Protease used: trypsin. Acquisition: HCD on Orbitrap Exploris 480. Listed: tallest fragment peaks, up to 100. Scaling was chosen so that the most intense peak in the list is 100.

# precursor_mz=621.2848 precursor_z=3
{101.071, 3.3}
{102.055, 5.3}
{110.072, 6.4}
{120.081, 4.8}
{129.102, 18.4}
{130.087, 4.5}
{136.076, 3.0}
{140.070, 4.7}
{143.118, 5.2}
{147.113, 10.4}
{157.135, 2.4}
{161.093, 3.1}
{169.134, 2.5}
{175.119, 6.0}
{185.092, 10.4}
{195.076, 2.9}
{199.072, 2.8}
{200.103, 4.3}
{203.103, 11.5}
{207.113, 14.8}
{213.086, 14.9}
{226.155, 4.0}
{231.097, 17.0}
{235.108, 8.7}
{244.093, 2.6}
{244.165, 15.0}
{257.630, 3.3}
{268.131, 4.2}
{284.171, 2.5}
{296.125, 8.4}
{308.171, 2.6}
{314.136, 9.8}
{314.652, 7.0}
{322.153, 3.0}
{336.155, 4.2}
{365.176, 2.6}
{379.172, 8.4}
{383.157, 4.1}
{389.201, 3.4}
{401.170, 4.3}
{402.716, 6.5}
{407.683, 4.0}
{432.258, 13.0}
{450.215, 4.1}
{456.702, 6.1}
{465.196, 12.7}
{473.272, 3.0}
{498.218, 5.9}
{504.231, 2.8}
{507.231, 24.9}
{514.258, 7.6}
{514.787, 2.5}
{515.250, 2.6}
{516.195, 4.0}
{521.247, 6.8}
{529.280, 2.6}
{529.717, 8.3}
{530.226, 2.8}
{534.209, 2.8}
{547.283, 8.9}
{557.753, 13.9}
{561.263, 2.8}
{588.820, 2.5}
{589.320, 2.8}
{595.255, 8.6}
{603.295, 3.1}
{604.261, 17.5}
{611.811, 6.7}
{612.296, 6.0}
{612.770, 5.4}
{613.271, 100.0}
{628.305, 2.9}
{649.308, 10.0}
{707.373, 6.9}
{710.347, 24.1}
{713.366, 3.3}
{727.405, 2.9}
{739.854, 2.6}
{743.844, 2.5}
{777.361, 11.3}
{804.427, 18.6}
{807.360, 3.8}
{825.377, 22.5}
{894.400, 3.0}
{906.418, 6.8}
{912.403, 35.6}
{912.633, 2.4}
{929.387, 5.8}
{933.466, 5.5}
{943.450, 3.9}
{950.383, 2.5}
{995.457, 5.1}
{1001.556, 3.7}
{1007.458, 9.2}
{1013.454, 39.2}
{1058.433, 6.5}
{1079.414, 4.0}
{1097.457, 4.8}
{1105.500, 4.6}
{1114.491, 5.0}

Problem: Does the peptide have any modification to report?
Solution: No, none.

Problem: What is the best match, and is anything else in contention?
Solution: RYGHNEGDEPSFTQPK
Conf.: near certain
Close rivals: nothing close

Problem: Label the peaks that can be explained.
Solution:
  804.427 y7
  129.102 y1-H2O
  244.165 y2
  465.196 b8++
  147.113 y1
  379.172 b6++
  529.717 b9++
  514.258 b4
  314.652 b5++
  707.373 y6
  1058.433 b9
  402.716 y7++
  110.072 H immonium
  929.387 b8
  933.466 y8
  102.055 E immonium
  120.081 F immonium
  130.087 y1-NH3
  226.155 y2-H2O
  407.683 b7++
  101.071 Q immonium
  257.630 b4++
  136.076 Y immonium
  473.272 y4

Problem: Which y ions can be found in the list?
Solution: y1, y2, y4, y6, y7 and y8.

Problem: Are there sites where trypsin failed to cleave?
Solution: No cut occurred after R1, so the count is 1.